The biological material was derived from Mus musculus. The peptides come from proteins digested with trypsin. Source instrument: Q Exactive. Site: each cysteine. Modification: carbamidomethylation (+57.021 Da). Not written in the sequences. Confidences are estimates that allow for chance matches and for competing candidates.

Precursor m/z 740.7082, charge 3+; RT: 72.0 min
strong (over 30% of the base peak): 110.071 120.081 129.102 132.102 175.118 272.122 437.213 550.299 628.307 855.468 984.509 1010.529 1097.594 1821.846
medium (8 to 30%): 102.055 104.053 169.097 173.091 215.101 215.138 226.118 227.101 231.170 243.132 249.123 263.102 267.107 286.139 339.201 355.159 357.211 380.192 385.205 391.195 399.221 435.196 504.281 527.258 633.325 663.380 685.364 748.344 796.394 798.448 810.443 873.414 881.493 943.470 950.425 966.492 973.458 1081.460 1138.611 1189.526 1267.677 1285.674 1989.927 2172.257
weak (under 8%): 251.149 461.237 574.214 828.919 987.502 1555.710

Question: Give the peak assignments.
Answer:
175.118,y1
437.213,y3
550.299,y4
663.380,y5
810.443,y6
881.493,y7
1010.529,y8
1138.611,y9
1285.674,y10
1267.677,y10-H2O
984.509,y17-H2O²⁺
391.195,internal-DFK
461.237,internal-EAFL
102.055,imm E
120.081,imm F

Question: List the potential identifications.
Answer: SFSADQIADFKEAFLLFDR - 0.90
Apparently also in the isolation window: VDGLLEGLTYVFR [z=2] - b2 215.101, b3 272.122, b4 385.205, y5 685.364, y6 798.448, y7 855.468, y9 1097.594